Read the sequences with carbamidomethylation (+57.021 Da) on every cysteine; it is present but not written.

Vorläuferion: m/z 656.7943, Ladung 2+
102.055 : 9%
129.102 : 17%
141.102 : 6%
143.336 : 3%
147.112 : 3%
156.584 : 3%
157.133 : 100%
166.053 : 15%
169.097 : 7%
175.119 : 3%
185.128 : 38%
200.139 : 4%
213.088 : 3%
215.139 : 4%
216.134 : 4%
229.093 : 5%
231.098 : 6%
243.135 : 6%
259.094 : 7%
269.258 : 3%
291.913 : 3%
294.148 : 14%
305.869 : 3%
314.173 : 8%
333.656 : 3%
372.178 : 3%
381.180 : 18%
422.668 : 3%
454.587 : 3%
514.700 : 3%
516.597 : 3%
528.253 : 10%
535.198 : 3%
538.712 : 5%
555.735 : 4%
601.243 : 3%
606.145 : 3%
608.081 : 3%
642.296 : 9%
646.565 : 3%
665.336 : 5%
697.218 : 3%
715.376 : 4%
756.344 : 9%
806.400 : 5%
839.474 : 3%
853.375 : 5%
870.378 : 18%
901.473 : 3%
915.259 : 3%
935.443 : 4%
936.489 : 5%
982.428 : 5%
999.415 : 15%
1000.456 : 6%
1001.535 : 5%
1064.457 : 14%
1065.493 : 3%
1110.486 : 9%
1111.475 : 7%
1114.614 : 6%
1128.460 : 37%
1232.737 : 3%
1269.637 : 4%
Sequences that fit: {"AIEENNNFSKM(ox)": 0.80, "ALEENNNFSKM(ox)": 0.15}
Labelled peaks (best match):
157.133	a2
185.128	b2
1128.460	y9
381.180	y3
870.378	y7
999.415	y8
166.053	y1
294.148	y2
1064.457	y9-CH4SO
528.253	y4
102.055	Imm-E
756.344	y6
642.296	y5
314.173	b3
259.094	int EE
243.135	int IE
231.098	int EE-CO
229.093	int NN
215.139	int IE-CO
555.735	y9-H2O²⁺
216.134	int SK
372.178	int IEE

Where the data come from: Material from Homo sapiens was analysed. Fragment ions were generated by HCD.